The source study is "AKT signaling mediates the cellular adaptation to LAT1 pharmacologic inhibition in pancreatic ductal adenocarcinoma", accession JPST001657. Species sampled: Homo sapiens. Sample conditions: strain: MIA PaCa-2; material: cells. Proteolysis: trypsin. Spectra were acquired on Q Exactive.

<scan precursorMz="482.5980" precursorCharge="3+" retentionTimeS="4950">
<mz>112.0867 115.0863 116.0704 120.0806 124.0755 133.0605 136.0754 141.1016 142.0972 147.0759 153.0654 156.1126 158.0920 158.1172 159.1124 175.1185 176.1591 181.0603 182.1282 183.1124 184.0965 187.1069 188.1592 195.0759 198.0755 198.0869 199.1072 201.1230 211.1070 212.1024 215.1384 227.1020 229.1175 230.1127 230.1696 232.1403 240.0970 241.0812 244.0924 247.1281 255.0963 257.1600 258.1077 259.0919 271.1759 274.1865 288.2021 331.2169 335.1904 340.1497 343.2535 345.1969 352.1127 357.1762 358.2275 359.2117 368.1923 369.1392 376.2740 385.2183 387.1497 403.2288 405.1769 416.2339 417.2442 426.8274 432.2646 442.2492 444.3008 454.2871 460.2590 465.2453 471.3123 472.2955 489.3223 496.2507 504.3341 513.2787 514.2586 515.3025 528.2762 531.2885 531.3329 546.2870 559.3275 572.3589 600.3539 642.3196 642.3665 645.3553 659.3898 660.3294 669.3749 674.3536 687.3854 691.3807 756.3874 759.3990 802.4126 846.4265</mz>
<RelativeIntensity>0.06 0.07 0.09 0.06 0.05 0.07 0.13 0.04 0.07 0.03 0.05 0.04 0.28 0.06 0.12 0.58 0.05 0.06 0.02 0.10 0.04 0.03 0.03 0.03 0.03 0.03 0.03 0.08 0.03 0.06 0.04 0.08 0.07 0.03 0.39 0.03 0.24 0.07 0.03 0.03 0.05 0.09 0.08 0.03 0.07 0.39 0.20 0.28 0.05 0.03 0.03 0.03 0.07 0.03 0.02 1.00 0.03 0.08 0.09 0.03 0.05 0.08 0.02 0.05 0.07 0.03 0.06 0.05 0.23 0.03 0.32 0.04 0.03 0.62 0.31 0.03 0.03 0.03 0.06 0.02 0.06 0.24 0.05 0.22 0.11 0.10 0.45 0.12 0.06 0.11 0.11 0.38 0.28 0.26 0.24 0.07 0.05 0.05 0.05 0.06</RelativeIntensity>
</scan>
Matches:
  [TMT6plex]-ELQSVEQEVR, 99%
Modified residues: a TMT 6/10/11-plex tag on the N-terminus
Matched intensity: 62%
From protein: FAST kinase domain-containing protein 4 (TBRG4, Q969Z0)
Precursor neutral mass: 1444.772 Da
Stretches of unproven order: none
Assignments:
  359.21 b1
  472.30 b2
  175.12 y1
  600.35 b3
  230.17 whole tag
  274.19 y2
  660.33 y5
  158.09 y1-NH3
  669.37 b4-H2O
  331.22 a1
  240.10 int EQ-H2O
  687.39 b4
  531.29 y4
  444.30 a2
  642.32 y5-H2O
  159.11 int SV-CO
  659.39 a4
  572.36 a3
  257.16 y2-NH3
  201.12 int VE-CO
  258.11 int EQ
  369.14 int EQE-H2O
  403.23 y3
  229.12 int VE
  514.26 y4-NH3
  846.43 y7
  112.09 imm R-NH3
  387.15 int EQE
  759.40 y6
  513.28 y4-H2O
  357.18 int VEQ
  187.11 int SV
  211.11 int VE-H2O
  230.11 int EQ-CO
  454.29 b2-H2O
  385.22 y3-H2O